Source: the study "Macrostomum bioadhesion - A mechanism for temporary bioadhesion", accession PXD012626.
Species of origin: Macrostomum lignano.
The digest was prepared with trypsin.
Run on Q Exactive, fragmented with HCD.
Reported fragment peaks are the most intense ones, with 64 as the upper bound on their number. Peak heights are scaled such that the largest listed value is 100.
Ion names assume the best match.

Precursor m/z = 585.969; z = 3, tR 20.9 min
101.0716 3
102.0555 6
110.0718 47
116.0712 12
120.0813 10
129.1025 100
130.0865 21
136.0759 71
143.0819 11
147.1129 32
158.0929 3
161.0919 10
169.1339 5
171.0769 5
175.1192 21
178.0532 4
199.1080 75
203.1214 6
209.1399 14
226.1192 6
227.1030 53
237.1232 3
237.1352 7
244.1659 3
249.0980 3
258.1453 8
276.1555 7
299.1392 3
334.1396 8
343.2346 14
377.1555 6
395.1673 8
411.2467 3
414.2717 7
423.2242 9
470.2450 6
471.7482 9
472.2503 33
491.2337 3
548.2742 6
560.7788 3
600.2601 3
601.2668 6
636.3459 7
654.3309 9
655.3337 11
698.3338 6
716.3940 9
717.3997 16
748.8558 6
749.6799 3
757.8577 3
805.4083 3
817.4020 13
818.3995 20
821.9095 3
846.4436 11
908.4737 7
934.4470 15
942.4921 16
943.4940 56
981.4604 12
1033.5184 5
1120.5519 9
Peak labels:
  147.1129 y1 +K
  276.1555 y2 +E
  423.2242 y3 +F
  908.4737 y7
  1120.5519 y9 +PD
  560.7788 y9²⁺
  757.8577 y12²⁺ +EQH
  821.9095 y13²⁺ +K
  548.2742 y13³⁺
  636.3459 b5
  129.1025 y1-H2O
  130.0865 y1-NH3
  258.1453 y2-H2O
  748.8558 y12-H2O²⁺
  343.2346 a3
  377.1555 int(EQH-H2O)
  395.1673 int(EQH)
  698.3338 int(PDKEEV)
  101.0716 imm Q
  102.0555 imm E
  110.0718 imm H
  120.0813 imm F
Interpretation: LKEQHPDKEEVFEK
Probability correct: 99%
Next best: none found
Modifications: none
Formula: C78H122N20O26
Matched intensity: 35%
Backbone bonds with an ion: 7 of 13
Observed mass: 1754.885 Da